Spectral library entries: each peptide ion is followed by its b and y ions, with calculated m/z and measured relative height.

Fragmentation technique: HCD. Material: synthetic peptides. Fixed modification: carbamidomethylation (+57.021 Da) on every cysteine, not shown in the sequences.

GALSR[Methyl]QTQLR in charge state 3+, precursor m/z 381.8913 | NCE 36
Mz 129.07 | ab 280 | assignment b2
Mz 175.12 | ab 539 | assignment y1
Mz 288.20 | ab 130 | assignment y2
Mz 314.18 | ab 30 | assignment b6 2+
Mz 408.25 | ab 80 | assignment y6 2+
Mz 416.26 | ab 130 | assignment y3
Mz 451.76 | ab 999 | assignment y7 2+
Mz 485.28 | ab 50 | assignment b9 2+
Mz 499.30 | ab 190 | assignment b5
Mz 508.30 | ab 749 | assignment y8 2+
Mz 517.31 | ab 230 | assignment y4
Mz 543.82 | ab 20 | assignment y9 2+
Mz 627.36 | ab 60 | assignment b6
Mz 645.37 | ab 320 | assignment y5
Mz 728.40 | ab 150 | assignment b7

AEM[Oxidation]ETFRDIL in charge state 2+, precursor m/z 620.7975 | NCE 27
Mz 132.10 | ab 269 | assignment y1
Mz 201.09 | ab 500 | assignment b2
Mz 245.19 | ab 102 | assignment y2
Mz 348.12 | ab 320 | assignment b3
Mz 477.16 | ab 154 | assignment b4
Mz 498.71 | ab 999 | assignment b8 2+
Mz 516.31 | ab 256 | assignment y4
Mz 520.76 | ab 551 | assignment y8 2+
Mz 555.25 | ab 205 | assignment b9 2+
Mz 578.21 | ab 102 | assignment b5
Mz 585.28 | ab 90 | assignment y9 2+
Mz 663.38 | ab 551 | assignment y5
Mz 764.43 | ab 781 | assignment y6
Mz 881.38 | ab 192 | assignment b7
Mz 893.47 | ab 909 | assignment y7
Mz 996.41 | ab 845 | assignment b8
Mz 1040.51 | ab 692 | assignment y8
Mz 1109.49 | ab 256 | assignment b9

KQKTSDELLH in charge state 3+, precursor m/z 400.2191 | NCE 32
Mz 156.08 | ab 999 | assignment y1
Mz 256.15 | ab 20 | assignment y4 2+
Mz 257.16 | ab 40 | assignment b2
Mz 269.16 | ab 210 | assignment y2
Mz 382.24 | ab 60 | assignment y3
Mz 385.26 | ab 20 | assignment b3
Mz 471.75 | ab 10 | assignment y8 2+
Mz 511.29 | ab 90 | assignment y4
Mz 626.31 | ab 60 | assignment y5
Mz 713.35 | ab 70 | assignment y6
Mz 814.39 | ab 50 | assignment y7
Mz 817.41 | ab 30 | assignment b7
Mz 930.49 | ab 20 | assignment b8

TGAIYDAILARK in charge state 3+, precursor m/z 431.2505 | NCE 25
Mz 147.11 | ab 30 | assignment y1
Mz 159.08 | ab 450 | assignment b2
Mz 230.11 | ab 220 | assignment b3
Mz 244.17 | ab 70 | assignment y4 2+
Mz 300.71 | ab 50 | assignment y5 2+
Mz 303.21 | ab 30 | assignment y2
Mz 336.23 | ab 100 | assignment y6 2+
Mz 343.20 | ab 50 | assignment b4
Mz 374.25 | ab 210 | assignment y3
Mz 393.75 | ab 70 | assignment y7 2+
Mz 475.28 | ab 729 | assignment y8 2+
Mz 487.34 | ab 589 | assignment y4
Mz 506.26 | ab 20 | assignment b5
Mz 531.82 | ab 549 | assignment y9 2+
Mz 567.34 | ab 659 | assignment y10 2+
Mz 595.85 | ab 999 | assignment y11 2+
Mz 600.42 | ab 180 | assignment y5
Mz 621.29 | ab 60 | assignment b6
Mz 671.46 | ab 150 | assignment y6
Mz 692.33 | ab 60 | assignment b7
Mz 786.48 | ab 190 | assignment y7
Mz 805.41 | ab 10 | assignment b8
Mz 949.55 | ab 160 | assignment y8

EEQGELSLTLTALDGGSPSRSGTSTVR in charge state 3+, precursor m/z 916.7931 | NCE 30
Mz 175.12 | ab 80 | assignment y1
Mz 259.09 | ab 70 | assignment b2
Mz 387.15 | ab 50 | assignment b3
Mz 444.17 | ab 30 | assignment b4
Mz 524.28 | ab 30 | assignment y10 2+
Mz 573.22 | ab 60 | assignment b5
Mz 624.82 | ab 609 | assignment y13 2+
Mz 682.33 | ab 90 | assignment y14 2+
Mz 686.30 | ab 30 | assignment b6
Mz 707.37 | ab 10 | assignment y7
Mz 738.87 | ab 120 | assignment y15 2+
Mz 773.33 | ab 10 | assignment b7
Mz 774.39 | ab 160 | assignment y16 2+
Mz 824.92 | ab 350 | assignment y17 2+
Mz 863.47 | ab 40 | assignment y8
Mz 881.46 | ab 310 | assignment y18 2+
Mz 886.42 | ab 10 | assignment b8
Mz 931.98 | ab 729 | assignment y19 2+
Mz 988.52 | ab 430 | assignment y20 2+
Mz 1032.04 | ab 999 | assignment y21 2+
Mz 1088.58 | ab 589 | assignment y22 2+
Mz 1153.10 | ab 110 | assignment y23 2+
Mz 1181.61 | ab 410 | assignment y24 2+
Mz 1245.64 | ab 80 | assignment y25 2+
Mz 1248.63 | ab 50 | assignment y13

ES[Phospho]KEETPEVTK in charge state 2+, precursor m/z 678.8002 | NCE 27
Mz 147.11 | ab 400 | assignment y1
Mz 248.16 | ab 889 | assignment y2
Mz 347.23 | ab 380 | assignment y3
Mz 530.78 | ab 180 | assignment y9 2+
Mz 573.32 | ab 999 | assignment y5
Mz 614.28 | ab 50 | assignment y10 2+
Mz 674.37 | ab 549 | assignment y6
Mz 803.41 | ab 589 | assignment y7
Mz 932.46 | ab 869 | assignment y8

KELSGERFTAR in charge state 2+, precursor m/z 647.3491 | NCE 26
Mz 175.12 | ab 180 | assignment y1
Mz 246.16 | ab 120 | assignment y2
Mz 258.14 | ab 190 | assignment b2
Mz 347.20 | ab 70 | assignment y3
Mz 371.23 | ab 350 | assignment b3
Mz 458.26 | ab 150 | assignment b4
Mz 462.24 | ab 60 | assignment y8 2+
Mz 494.27 | ab 270 | assignment y4
Mz 518.78 | ab 50 | assignment y9 2+
Mz 583.30 | ab 60 | assignment y10 2+
Mz 779.42 | ab 70 | assignment y6
Mz 836.44 | ab 350 | assignment y7
Mz 923.47 | ab 679 | assignment y8
Mz 1036.55 | ab 999 | assignment y9
Mz 1165.60 | ab 649 | assignment y10

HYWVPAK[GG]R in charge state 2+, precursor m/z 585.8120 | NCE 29
Mz 175.12 | ab 40 | assignment y1
Mz 301.13 | ab 350 | assignment b2
Mz 417.26 | ab 10 | assignment y2
Mz 487.21 | ab 110 | assignment b3
Mz 585.35 | ab 999 | assignment y4
Mz 684.42 | ab 150 | assignment y5
Mz 870.49 | ab 480 | assignment y6
Mz 1033.56 | ab 190 | assignment y7

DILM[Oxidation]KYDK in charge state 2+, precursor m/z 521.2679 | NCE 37
Mz 147.11 | ab 470 | assignment y1
Mz 229.12 | ab 999 | assignment b2
Mz 262.14 | ab 426 | assignment y2
Mz 342.20 | ab 250 | assignment b3
Mz 350.67 | ab 103 | assignment y5 2+
Mz 407.21 | ab 441 | assignment y6 2+
Mz 425.20 | ab 823 | assignment y3
Mz 463.75 | ab 73 | assignment y7 2+
Mz 553.30 | ab 749 | assignment y4
Mz 700.33 | ab 602 | assignment y5
Mz 780.40 | ab 29 | assignment b6
Mz 813.42 | ab 838 | assignment y6
Mz 895.42 | ab 29 | assignment b7

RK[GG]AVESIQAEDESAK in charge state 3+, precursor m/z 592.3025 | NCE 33
Mz 147.11 | ab 60 | assignment y1
Mz 218.15 | ab 80 | assignment y2
Mz 285.18 | ab 40 | assignment b4 2+
Mz 305.18 | ab 170 | assignment y3
Mz 349.70 | ab 40 | assignment b5 2+
Mz 393.22 | ab 170 | assignment b6 2+
Mz 399.25 | ab 10 | assignment b2
Mz 434.22 | ab 170 | assignment y4
Mz 439.20 | ab 30 | assignment y8 2+
Mz 449.76 | ab 50 | assignment b7 2+
Mz 470.28 | ab 60 | assignment b3
Mz 513.79 | ab 30 | assignment b8 2+
Mz 549.25 | ab 230 | assignment y5
Mz 569.35 | ab 220 | assignment b4
Mz 678.29 | ab 380 | assignment y6
Mz 698.39 | ab 410 | assignment b5
Mz 749.33 | ab 999 | assignment y7
Mz 785.43 | ab 779 | assignment b6
Mz 877.39 | ab 569 | assignment y8
Mz 898.51 | ab 360 | assignment b7
Mz 990.47 | ab 60 | assignment y9
Mz 1026.57 | ab 30 | assignment b8
Mz 1077.51 | ab 60 | assignment y10
Mz 1206.55 | ab 10 | assignment y11

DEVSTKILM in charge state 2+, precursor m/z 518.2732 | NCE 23
Mz 150.06 | ab 390 | assignment y1
Mz 245.08 | ab 999 | assignment b2
Mz 263.14 | ab 180 | assignment y2
Mz 344.15 | ab 280 | assignment b3
Mz 376.23 | ab 10 | assignment y3
Mz 387.21 | ab 20 | assignment b7 2+
Mz 396.24 | ab 110 | assignment y7 2+
Mz 431.18 | ab 60 | assignment b4
Mz 443.75 | ab 50 | assignment b8 2+
Mz 504.32 | ab 50 | assignment y4
Mz 532.22 | ab 10 | assignment b5
Mz 605.37 | ab 140 | assignment y5
Mz 660.32 | ab 50 | assignment b6
Mz 692.40 | ab 839 | assignment y6
Mz 773.40 | ab 340 | assignment b7
Mz 791.47 | ab 549 | assignment y7
Mz 886.49 | ab 360 | assignment b8